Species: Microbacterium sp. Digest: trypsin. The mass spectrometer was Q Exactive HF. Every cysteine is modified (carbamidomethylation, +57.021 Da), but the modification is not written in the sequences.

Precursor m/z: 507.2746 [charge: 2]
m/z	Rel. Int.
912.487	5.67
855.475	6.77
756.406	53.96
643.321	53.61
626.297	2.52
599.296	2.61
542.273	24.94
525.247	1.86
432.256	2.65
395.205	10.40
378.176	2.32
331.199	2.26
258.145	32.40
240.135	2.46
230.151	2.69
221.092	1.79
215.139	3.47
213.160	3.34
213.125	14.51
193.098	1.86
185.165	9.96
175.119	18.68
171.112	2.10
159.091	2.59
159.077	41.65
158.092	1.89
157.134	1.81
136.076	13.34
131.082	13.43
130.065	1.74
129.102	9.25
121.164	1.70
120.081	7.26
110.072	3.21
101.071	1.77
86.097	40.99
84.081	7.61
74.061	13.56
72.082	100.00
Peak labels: 72.082: V immonium, 756.406: y6, 643.321: y5, 159.077: b2, 86.097: L/I immonium, 258.145: b3, 542.273: y4, 175.119: y1, 74.061: a1, 131.082: a2, 136.076: Y immonium, 395.205: y3, 185.165: internal VL-CO, 120.081: F immonium, 855.475: y7, 912.487: y8, 215.139: internal LT, 213.160: internal VL, 230.151: a3, 626.297: y5-NH3, 240.135: b3-H2O, 378.176: y3-NH3, 158.092: y1-NH3, 525.247: y4-NH3, 193.098: internal GY-CO, 221.092: internal GY
Suggested sequence: TGVLTFGYR
Match probability: 99%
Molecular formula: C47H72N12O13; Calculated monoisotopic mass: 1012.5342 Da; Order not fixed by the main ion series: G7-Y8